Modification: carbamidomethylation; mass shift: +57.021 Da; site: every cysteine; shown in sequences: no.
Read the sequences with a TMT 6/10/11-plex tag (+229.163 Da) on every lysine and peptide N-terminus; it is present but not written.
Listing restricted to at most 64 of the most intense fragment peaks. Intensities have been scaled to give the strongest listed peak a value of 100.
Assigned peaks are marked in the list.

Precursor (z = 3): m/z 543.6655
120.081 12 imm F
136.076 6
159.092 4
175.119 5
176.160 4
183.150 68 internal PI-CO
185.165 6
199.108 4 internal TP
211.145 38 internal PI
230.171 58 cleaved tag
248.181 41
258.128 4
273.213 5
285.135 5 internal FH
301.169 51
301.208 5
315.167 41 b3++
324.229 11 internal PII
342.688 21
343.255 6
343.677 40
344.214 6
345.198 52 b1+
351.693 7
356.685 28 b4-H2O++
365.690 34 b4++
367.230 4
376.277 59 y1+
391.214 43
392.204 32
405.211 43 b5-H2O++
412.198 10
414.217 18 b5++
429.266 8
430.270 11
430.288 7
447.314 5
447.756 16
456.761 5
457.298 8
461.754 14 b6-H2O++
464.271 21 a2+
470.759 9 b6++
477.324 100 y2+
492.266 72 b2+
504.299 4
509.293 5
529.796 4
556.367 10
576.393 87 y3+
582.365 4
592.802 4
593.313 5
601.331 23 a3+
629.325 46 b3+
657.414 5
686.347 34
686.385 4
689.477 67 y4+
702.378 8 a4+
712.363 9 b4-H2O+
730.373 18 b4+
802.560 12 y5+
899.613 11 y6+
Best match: DFHTPIIVTK
Assignment confidence: secure, 99%
Modifications: only the fixed ones
Precursor error: +2.7 ppm
Bond coverage: 9 of 9
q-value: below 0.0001

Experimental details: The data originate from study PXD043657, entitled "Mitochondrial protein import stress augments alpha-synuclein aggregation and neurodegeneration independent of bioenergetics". Sample organism: Mus musculus. The sample: material: spinal cord, Triton X-100 insoluble fraction; extract: 0.5% Triton X-100 insoluble fraction. Proteolysis: trypsin. MS/MS acquired on Orbitrap Fusion Lumos.